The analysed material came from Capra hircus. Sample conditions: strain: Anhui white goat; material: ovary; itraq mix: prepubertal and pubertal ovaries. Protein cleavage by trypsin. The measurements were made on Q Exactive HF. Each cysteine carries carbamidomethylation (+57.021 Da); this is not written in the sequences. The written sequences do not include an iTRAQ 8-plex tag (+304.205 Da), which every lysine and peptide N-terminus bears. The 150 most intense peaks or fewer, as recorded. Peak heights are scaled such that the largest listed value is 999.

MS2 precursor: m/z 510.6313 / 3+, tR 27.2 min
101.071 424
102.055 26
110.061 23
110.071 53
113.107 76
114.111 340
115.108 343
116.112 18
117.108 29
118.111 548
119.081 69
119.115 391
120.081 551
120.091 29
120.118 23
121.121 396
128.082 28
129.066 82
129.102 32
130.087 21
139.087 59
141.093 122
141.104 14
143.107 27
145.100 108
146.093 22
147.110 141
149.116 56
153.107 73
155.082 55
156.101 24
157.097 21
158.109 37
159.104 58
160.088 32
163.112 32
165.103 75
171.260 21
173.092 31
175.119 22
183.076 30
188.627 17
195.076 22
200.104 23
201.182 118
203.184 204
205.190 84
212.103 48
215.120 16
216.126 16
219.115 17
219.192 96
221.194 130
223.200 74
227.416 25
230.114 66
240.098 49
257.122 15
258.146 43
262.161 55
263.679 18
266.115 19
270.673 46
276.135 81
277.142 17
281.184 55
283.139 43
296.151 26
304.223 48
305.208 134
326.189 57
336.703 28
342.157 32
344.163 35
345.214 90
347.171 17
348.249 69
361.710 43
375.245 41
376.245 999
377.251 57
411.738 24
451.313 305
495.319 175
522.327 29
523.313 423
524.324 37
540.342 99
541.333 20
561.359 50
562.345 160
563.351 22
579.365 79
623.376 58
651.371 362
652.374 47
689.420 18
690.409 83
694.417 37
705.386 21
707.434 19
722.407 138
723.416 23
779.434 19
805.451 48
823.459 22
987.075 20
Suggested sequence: AFQATQQK - almost certain, 99%
PTMs: only the fixed ones; Mass error: -6.7 ppm; Matched intensity: 61%; Cleavages seen: 7 of 7; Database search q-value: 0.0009
Ions assigned:
ion	m/z
y1+	451.313
y2+	579.365
y3+	707.434
b1+	376.245
b2+	523.313
b3+	651.371
b4+	722.407
b5+	823.459
y2-H2O+	561.359
y2-NH3+	562.345
y3-H2O+	689.420
y3-NH3+	690.409
b4-NH3+	705.386
b5-H2O+	805.451
a1+	348.249
a2+	495.319
a3+	623.376
a4+	694.417
internal-AT-H2O	155.082
internal-AT	173.092
internal-QQ	257.122
internal-FQA	347.171
imm(Q)	101.071
whole tag	305.208
reporter	113.107
reporter	114.111
reporter	115.108
reporter	116.112
reporter	117.108
reporter	118.111
reporter	119.115
reporter	120.118
reporter	121.121
b1+ M+1	377.251
y2-NH3+ M+1	563.351
b3+ M+1	652.374
b4+ M+1	723.416